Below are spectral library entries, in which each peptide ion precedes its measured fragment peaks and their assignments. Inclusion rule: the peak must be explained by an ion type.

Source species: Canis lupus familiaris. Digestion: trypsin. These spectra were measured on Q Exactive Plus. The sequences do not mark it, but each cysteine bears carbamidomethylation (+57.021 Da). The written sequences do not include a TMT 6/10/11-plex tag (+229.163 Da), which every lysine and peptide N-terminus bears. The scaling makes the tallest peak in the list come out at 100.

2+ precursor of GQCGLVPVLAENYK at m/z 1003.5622
1261.732 = 10 y9
1162.663 = 65 y8
1153.666 = 5 b9
1040.575 = 14 b8
995.045 = 12 precursor-NH3 2+
994.562 = 6 precursor-H2O 2+
966.551 = 11 y6
853.457 = 19 y5
844.455 = 69 b6
782.427 = 12 y4
745.385 = 65 b5
717.390 = 28 a5
653.386 = 20 y3
632.304 = 20 b4
547.285 = 5 a3
539.343 = 13 y2
415.252 = 15 b2
387.256 = 6 a2
381.253 = 5 int(PVLA)
376.275 = 42 y1
310.214 = 6 int(LVP)
287.193 = 6 b1
230.170 = 100 tag ion
136.076 = 6 immonium Y
102.055 = 5 immonium E
Estimated confidence: firm, 99%

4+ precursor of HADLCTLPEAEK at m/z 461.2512
909.447 = 14 b6-H2O
826.404 = 9 b5
802.450 = 14 y5
705.399 = 19 y4
687.386 = 16 y4-H2O
666.376 = 38 b4
576.355 = 47 y3
553.293 = 68 b3
505.318 = 44 y2
487.307 = 10 y2-H2O
455.226 = 22 b6-H2O 2+
413.707 = 19 b5 2+
401.729 = 9 y5 2+
376.275 = 100 y1
367.229 = 14 b1
333.692 = 44 b4 2+
277.150 = 68 b3 2+
230.170 = 85 tag ion
133.043 = 22 immonium C(cam)
110.072 = 12 immonium H
102.055 = 14 immonium E
Estimated confidence: firm, 99%